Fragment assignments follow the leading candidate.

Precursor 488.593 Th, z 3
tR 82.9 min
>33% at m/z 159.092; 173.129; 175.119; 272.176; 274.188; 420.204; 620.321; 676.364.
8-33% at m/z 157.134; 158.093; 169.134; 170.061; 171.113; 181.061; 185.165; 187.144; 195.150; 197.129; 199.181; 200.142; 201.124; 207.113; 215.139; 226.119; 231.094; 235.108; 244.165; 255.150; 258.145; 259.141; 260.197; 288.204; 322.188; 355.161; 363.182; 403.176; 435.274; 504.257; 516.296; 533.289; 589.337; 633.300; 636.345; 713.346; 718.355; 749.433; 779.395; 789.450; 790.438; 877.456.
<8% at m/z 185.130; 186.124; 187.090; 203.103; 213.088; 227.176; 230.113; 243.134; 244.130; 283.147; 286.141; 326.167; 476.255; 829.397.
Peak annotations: y4 420.204 | y1 175.119 | y6 620.321 | y5 533.289 | y1-17 158.093 | int. SGI 258.145 | b8-18 713.346 | y9 877.456 | b3-18 226.119 | y4-17 403.176 | y3 363.182 | b4-18 355.161 | b3 244.130
Putative IDs:
1. AATELTSGISLGGMR, probability 90%
Elemental formula: C60H106N18O22S
Calculated monoisotopic mass: 1462.7450 Da
Matched intensity: 31%
Cleavages seen: 7 of 14
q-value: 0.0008
Protein match: N-acetylneuraminate lyase (A0A8R2R6R7)
Taxon: Bombyx mori
Measured neutral mass: 1462.757 Da

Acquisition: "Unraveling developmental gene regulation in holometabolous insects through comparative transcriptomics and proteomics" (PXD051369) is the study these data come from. Organism(s): Bombyx mori. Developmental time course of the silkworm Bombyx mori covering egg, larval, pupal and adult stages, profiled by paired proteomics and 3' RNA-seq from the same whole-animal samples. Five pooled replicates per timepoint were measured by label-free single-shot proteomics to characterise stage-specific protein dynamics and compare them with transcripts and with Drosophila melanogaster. Recorded for this sample: material: whole animal; time: pupa, day 3 post-pupation; stage: pupa. Proteolysis: trypsin. Fragmentation was carried out by HCD, with Orbitrap Exploris 480 as the instrument.